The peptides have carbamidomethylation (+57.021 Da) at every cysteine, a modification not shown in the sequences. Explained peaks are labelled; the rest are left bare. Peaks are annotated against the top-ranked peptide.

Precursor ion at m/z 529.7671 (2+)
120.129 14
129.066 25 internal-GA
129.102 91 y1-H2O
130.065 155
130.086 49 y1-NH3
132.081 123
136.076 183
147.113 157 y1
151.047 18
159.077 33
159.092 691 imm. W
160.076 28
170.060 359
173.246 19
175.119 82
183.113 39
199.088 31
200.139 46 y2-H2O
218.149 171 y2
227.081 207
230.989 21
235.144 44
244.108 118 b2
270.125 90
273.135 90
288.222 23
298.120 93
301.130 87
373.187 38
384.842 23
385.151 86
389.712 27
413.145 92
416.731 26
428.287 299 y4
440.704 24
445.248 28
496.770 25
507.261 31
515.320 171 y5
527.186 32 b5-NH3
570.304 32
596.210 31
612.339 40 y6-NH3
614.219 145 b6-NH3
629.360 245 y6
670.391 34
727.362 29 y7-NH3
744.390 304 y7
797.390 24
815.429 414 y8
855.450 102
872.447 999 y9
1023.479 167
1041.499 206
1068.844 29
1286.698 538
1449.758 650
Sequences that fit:
1. WGADNSPLAK, 0.99
Precursor mass error: +0.4 ppm
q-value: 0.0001
Protein match: Cytochrome b-c1 complex subunit 2, mitochondrial-like (LOC113496410, A0A7E5VSY1)
Residues: 292-301
Stretches of unproven order: P7-L8

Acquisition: Species listed for the study: Spodoptera frugiperda and Trichoplusia ni. Experimental condition: strain: High Five; material: cells; extract: tryptic peptides, high pH reversed-phase prefractionated; method: MaxQuant Andromeda peak list, HCD FTMS. Peptides were generated by digestion with trypsin. Fragment peaks have been charge-reduced to 1+ wherever their charge could be determined.